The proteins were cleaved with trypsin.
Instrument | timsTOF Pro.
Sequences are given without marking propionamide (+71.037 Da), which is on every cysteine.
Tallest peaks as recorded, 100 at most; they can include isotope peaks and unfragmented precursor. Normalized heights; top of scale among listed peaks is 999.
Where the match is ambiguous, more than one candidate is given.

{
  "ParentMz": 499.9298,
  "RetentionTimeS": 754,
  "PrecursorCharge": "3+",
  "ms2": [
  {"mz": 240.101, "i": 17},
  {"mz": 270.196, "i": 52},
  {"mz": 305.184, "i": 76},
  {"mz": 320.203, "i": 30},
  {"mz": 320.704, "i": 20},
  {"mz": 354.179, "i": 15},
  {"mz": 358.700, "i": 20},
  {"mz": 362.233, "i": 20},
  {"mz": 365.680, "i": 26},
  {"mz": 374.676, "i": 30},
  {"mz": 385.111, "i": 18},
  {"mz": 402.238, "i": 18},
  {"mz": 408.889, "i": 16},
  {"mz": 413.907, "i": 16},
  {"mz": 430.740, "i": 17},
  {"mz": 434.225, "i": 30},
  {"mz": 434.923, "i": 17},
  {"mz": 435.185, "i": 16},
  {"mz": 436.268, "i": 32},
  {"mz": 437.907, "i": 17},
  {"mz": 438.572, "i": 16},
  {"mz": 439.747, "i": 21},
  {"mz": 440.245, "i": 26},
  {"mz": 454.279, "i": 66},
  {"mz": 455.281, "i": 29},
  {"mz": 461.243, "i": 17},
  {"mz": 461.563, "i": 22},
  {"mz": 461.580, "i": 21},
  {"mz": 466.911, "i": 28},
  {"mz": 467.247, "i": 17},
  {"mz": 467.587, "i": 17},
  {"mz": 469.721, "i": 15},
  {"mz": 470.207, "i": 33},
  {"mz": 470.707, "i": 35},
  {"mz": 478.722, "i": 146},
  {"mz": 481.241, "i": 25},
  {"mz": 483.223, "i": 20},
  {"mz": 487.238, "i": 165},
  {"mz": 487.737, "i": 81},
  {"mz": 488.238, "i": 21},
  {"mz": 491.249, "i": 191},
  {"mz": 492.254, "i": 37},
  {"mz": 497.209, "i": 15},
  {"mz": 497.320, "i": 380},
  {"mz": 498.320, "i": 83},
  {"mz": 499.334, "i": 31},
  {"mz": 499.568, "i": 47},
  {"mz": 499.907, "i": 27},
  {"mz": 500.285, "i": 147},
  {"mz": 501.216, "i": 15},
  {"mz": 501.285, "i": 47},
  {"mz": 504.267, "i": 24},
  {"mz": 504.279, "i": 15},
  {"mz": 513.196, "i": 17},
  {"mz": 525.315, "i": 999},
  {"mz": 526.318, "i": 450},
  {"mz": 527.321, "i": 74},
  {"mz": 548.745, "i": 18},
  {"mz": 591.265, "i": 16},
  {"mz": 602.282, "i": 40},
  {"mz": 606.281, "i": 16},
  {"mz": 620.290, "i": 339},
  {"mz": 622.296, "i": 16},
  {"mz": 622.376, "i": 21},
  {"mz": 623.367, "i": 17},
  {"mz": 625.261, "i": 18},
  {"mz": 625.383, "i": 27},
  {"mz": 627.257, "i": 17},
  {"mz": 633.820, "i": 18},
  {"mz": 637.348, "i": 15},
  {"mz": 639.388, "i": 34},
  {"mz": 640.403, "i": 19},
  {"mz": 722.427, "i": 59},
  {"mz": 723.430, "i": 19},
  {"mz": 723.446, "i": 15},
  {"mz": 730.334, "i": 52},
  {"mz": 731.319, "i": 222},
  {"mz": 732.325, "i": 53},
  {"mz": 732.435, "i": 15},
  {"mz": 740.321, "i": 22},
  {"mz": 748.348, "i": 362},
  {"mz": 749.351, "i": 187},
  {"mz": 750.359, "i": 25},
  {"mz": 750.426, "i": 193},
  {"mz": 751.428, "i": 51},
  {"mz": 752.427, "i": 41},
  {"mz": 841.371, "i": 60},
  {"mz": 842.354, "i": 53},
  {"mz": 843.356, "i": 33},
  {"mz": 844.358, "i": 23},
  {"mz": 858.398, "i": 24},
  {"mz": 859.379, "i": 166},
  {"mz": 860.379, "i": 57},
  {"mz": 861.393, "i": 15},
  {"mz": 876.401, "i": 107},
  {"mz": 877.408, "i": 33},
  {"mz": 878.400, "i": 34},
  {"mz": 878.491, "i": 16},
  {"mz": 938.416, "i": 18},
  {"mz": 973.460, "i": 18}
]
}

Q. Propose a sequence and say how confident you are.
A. LRPSAPQQEGEASK - 0.99

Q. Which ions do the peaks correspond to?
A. 525.315 (b5), 526.318 (b5 13C), 497.320 (a5), 748.348 (y7), 620.290 (y6), 731.319 (y7-NH3), 750.426 (b7), 491.249 (y5), 749.351 (y7 13C), 859.379 (y8-NH3), 487.238 (y9++), 478.722 (y9-NH3++), 876.401 (y8), 498.320 (a5 13C), 487.737 (y9++ 13C), 305.184 (y3), 527.321 (b5 13C2), 454.279 (b4), 860.379 (y8-NH3 13C), 732.325 (y7-NH3 13C), 270.196 (b2), 730.334 (y7-H2O), 751.428 (b7 13C), 752.427 (b7 13C2), 602.282 (y6-H2O), 492.254 (y5 13C), 877.408 (y8 13C), 436.268 (b4-H2O), 374.676 (y7++), 434.225 (y4), 455.281 (b4 13C), 481.241 (int PSAPQ), 750.359 (y7 13C2), 504.267 (b9++), 858.398 (y8-H2O), 439.747 (b8++), 622.376 (b6), 488.238 (y9++ 13C2), 483.223 (int PQQE), 973.460 (y9), 430.740 (b8-H2O++), 878.491 (b8), 606.281 (y12-NH3++), 354.179 (int PQQ)

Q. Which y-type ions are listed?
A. y3, y4, y5, y6, y7, y8 and y9.

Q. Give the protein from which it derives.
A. Gamma-synuclein (SNCG, O76070), residues 100 to 113.